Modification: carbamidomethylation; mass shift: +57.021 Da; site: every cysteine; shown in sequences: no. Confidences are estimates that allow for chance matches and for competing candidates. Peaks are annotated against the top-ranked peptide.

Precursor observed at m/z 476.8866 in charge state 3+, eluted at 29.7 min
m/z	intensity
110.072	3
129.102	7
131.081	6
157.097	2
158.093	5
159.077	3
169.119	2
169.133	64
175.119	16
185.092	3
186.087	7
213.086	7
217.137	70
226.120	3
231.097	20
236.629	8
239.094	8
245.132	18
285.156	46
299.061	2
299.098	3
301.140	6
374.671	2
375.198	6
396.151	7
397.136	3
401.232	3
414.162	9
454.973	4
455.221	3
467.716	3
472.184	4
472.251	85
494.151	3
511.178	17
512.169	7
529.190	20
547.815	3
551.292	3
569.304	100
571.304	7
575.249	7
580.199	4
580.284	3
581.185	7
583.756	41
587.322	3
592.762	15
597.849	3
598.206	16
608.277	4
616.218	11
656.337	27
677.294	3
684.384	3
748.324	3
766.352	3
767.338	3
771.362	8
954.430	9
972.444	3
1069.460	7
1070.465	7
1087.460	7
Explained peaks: 157.097 = SP-28 internal, 158.093 = y(1)-17, 175.119 = y(1), 185.092 = SP internal, 213.086 = PD internal, 217.137 = a(2), 236.629 = y(4)(2+), 245.132 = b(2), 285.156 = y(5)(2+), 375.198 = y(3), 414.162 = PDSN internal, 455.221 = y(4)-17, 472.251 = y(4), 529.190 = PDSND internal, 551.292 = y(5)-18, 569.304 = y(5), 583.756 = y(11)-18(2+), 592.762 = y(11)(2+), 616.218 = PDSNDS internal, 656.337 = y(6), 771.362 = y(7), 954.430 = y(9)-18, 972.444 = y(9), 1069.460 = y(10)-18, 1070.465 = y(10)-18+i, 1087.460 = y(10)
Peptide candidates:
- IMPDSNDSPPAER (prob. 99%)
Formula: C58H93N17O23S | Calculated monoisotopic mass: 1427.6351 Da | Precursor mass error: +2.0 ppm | Intensity explained: 68% | Bonds covered: 9 of 12 | From protein: Spindlin-1 (SPIN1, Q9Y657) | Position in protein: 192-204 | Neutral mass: 1427.638 Da | Order not shown by the fragments: I1-M2, S5-N6, A11-E12

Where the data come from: The sample analysed here came from Homo sapiens. Protein cleavage by trypsin. Fragmentation was carried out by HCD.